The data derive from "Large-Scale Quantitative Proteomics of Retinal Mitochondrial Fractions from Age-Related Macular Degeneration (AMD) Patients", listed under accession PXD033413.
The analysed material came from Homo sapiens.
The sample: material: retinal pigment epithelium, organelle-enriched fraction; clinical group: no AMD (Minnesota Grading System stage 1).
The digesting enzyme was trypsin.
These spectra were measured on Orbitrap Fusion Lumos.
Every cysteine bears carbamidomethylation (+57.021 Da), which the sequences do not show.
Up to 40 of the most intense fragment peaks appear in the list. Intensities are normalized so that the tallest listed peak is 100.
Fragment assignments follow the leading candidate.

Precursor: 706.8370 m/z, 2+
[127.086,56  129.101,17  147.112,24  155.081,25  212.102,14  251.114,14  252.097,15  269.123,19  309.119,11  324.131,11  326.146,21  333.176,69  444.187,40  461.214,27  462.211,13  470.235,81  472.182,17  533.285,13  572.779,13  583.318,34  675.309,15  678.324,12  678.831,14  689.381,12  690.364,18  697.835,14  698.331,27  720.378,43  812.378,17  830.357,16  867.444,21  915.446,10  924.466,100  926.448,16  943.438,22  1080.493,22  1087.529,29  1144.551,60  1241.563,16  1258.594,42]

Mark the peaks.
147.112 y(1) +K; 333.176 y(3) +GE; 470.235 y(4) +H; 583.318 y(5) +L; 720.378 y(6) +H; 867.444 y(7) +F; 924.466 y(8) +G; 1087.529 y(9) +Y; 1144.551 y(10) +G; 572.779 y(10)^2; 1258.594 y(11) +N; 678.324 y(12)^2 +P; 155.081 b(2) +GP; 269.123 b(3) +N; 326.146 b(4) +G; 830.357 b(8); 943.438 b(9) +L; 1080.493 b(10) +H; 129.101 y(1)-H2O; 1241.563 y(11)-NH3; 251.114 b(3)-H2O; 252.097 b(3)-NH3; 309.119 b(4)-NH3; 472.182 b(5)-NH3; 127.086 a(2); 915.446 a(9); 697.835 parent-H2O^2; 212.102 int. PN; 324.131 int. HGE; 678.831 y(12)^2 13C

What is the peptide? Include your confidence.
GPNGYGFHLHGEK, 0.99